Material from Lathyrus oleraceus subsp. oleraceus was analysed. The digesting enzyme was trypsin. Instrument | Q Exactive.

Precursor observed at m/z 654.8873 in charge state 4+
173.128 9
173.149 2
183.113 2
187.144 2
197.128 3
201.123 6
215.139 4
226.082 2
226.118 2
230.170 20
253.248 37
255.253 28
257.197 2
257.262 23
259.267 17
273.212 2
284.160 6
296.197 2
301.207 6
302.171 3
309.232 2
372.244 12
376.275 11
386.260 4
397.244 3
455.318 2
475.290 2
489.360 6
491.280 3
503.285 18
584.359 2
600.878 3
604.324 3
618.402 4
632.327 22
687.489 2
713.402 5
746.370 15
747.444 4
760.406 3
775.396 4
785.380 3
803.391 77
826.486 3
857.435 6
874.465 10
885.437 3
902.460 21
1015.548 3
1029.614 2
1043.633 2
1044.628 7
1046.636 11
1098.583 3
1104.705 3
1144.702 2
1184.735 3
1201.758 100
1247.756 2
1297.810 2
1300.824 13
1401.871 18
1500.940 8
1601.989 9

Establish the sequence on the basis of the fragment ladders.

With m/z 654.8873 and charge 4+, the precursor has a neutral mass of 2615.520 Da.

y ions read from the C-terminal end; the starting point is water plus a proton (19.018):
y1 376.275: +357.257 = K(+229.16)
y2 489.360: +113.085 = L/I
y3 618.402: +129.042 = E
y4 747.444: +129.042 = E
y5 1104.705: +357.261 = K(+229.16)
y6 1201.758: +97.053 = P
y7 1300.824: +99.066 = V
y8 1401.871: +101.047 = T
y9 1500.940: +99.069 = V
y10 1601.989: +101.049 = T
Gap between the last y ion and the whole peptide (MH+): 1014.54 = a gap that this step does not resolve

b series (read from the N-terminus; start 1.007, a proton):
b1 301.207: +300.200 = A with the terminal +229.16
b2 372.244: +71.037 = A
b3 503.285: +131.041 = M
b4 632.327: +129.042 = E
b5 746.370: +114.043 = N
b6 803.391: +57.021 = G
b7 902.460: +99.069 = V
b8 1015.548: +113.088 = L/I

Spectrum assigned to (tmt)-AAMENGVLTVTVPK(tmt)EEIK(tmt) (calc. 2615.518 Da). Telling L from I takes more than these masses.

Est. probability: 0.99
Fragment assignments: 1201.758: y6, 803.391: b6, 632.327: b4, 902.460: b7, 230.170: intact tag, 503.285: b3, 1401.871: y8, 746.370: b5, 1300.824: y7, 372.244: b2, 376.275: y1, 874.465: a7, 1601.989: y10, 173.128: int. TV-CO, 1500.940: y9, 489.360: y2, 284.160: int. TVT-H2O, 201.123: int. TV, 301.207: b1, 713.402: int. PK(tmt)EE, 775.396: a6, 215.139: int. LT, 747.444: y4, 618.402: y3, 1104.705: y5, 197.128: int. VP, 1098.583: b9-H2O, 785.380: b6-H2O, 1184.735: y6-NH3, 302.171: int. TVT, 826.486: int. PK(tmt)EEI, 397.244: int. VTVP, 885.437: b7-NH3, 1015.548: b8, 183.113: int. TV-H2O, 455.318: int. PK(tmt), 584.359: int. PK(tmt)E, 475.290: a3, 273.212: a1, 187.144: int. LT-CO